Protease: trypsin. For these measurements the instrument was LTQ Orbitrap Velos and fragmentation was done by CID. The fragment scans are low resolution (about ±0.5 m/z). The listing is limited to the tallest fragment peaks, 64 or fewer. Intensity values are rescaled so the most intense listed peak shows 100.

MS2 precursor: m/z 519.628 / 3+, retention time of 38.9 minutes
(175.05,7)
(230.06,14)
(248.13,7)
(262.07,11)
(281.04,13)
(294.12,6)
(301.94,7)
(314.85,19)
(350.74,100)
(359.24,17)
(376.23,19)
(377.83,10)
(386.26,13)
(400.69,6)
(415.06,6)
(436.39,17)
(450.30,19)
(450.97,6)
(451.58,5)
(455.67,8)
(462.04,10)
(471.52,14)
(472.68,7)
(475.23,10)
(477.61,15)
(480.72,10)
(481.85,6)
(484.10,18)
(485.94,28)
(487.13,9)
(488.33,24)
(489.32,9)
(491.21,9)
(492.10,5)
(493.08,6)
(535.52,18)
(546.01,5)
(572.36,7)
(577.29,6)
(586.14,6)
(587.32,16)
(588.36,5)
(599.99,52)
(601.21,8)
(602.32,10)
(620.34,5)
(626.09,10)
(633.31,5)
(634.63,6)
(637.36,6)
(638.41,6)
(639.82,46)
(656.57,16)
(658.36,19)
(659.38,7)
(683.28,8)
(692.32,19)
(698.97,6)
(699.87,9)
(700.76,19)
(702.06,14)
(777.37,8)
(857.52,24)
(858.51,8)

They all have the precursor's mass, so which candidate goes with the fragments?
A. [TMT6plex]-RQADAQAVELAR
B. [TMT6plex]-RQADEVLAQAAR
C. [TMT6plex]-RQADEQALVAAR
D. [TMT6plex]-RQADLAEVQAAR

The peptide is [TMT6plex]-RQADAQAVELAR (A).

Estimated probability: 99%
What each peak is: 175.05 [y1], 350.74 [b4^2], 359.24 [y3], 386.26 [b1], 450.30 [b6^2], 485.94 [b7^2], 488.33 [y4], 489.32 [y4+i], 535.52 [b8^2], 587.32 [y5], 588.36 [y5+i], 599.99 [b9^2], 656.57 [b10^2], 658.36 [y6], 659.38 [y6+i], 857.52 [y8], 858.51 [y8+i]